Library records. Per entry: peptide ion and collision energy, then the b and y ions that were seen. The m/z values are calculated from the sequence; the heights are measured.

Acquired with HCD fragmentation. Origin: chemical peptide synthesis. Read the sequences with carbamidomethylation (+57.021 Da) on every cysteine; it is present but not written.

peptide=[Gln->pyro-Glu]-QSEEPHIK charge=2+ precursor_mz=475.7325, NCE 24
804.352,6 = b7
752.394,2 = y6
691.268,7 = b6
623.351,8 = y5
494.309,100 = y4
457.157,11 = b4
420.217,4 = y7²⁺
397.256,6 = y3
376.701,4 = y6²⁺
328.114,26 = b3
312.179,2 = y5²⁺
260.197,13 = y2
247.658,1 = y4²⁺
199.071,8 = b2
147.113,18 = y1

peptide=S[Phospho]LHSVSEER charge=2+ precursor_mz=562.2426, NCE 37
843.396,8 = y7
706.337,100 = y6
619.305,28 = y5
520.236,23 = y4
478.743,2 = y8²⁺
433.204,3 = y3
422.201,40 = y7²⁺
418.149,4 = b3
304.162,49 = y2
253.094,2 = b4²⁺
175.119,30 = y1

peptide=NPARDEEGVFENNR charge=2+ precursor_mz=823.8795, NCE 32
1472.640,22 = b13
1358.597,18 = b12
1244.554,49 = b11
1208.518,72 = y10
1115.512,29 = b10
1093.491,57 = y9
968.443,59 = b9
964.448,53 = y8
869.375,21 = b8
835.406,100 = y7
812.353,63 = b7
778.384,8 = y6
766.858,33 = y13²⁺
718.332,35 = y12²⁺
683.311,48 = b6
682.813,16 = y11²⁺
679.316,52 = y5
554.268,55 = b5
532.247,18 = y4
484.725,11 = b9²⁺
439.241,24 = b4
403.205,79 = y3
289.162,17 = y2
283.140,13 = b3
212.103,31 = b2
175.119,59 = y1